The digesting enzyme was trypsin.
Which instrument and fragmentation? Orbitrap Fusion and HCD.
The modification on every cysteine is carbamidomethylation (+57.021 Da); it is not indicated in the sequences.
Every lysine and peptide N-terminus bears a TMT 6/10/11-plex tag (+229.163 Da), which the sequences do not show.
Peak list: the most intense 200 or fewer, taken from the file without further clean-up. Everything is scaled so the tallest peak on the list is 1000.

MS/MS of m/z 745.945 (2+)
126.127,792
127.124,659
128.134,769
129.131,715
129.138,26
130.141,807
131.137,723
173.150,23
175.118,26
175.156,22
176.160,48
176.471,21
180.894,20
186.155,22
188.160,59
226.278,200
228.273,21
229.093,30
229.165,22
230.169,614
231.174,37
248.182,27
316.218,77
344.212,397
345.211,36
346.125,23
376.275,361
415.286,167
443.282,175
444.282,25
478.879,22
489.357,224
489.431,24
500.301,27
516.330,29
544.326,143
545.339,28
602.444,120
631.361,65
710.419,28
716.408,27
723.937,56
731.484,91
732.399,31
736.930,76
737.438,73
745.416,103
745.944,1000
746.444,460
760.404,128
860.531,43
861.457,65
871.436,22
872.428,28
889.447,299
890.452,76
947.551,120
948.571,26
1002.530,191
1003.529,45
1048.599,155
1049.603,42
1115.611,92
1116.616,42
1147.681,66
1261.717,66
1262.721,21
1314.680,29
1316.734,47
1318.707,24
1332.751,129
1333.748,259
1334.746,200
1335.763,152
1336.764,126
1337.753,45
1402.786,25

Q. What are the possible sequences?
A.
* NVTSEEILK - very strong

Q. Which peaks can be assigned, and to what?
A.
ion	m/z
reporter	126.127
reporter	127.124
reporter	128.134
reporter	129.131
reporter	129.138
reporter	130.141
reporter	131.137
tag ion	230.169
tag ion isotope	231.174
a1	316.218
b1	344.212
SEE internal	346.125
y1	376.275
a2	415.286
b2	443.282
b2 isotope	444.282
y2	489.357
a3	516.330
b3	544.326
y3	602.444
b4	631.361
y4	731.484
p-H2O++	736.930
p-H2O++ isotope	737.438
p++	745.944
p++ isotope	746.444
b5	760.404
y5	860.531
b6-H2O	871.436
b6-NH3	872.428
b6	889.447
b6 isotope	890.452
y6	947.551
b7	1002.530
b7 isotope	1003.529
y7	1048.599
y7 isotope	1049.603
b8	1115.611
b8 isotope	1116.616
y8	1147.681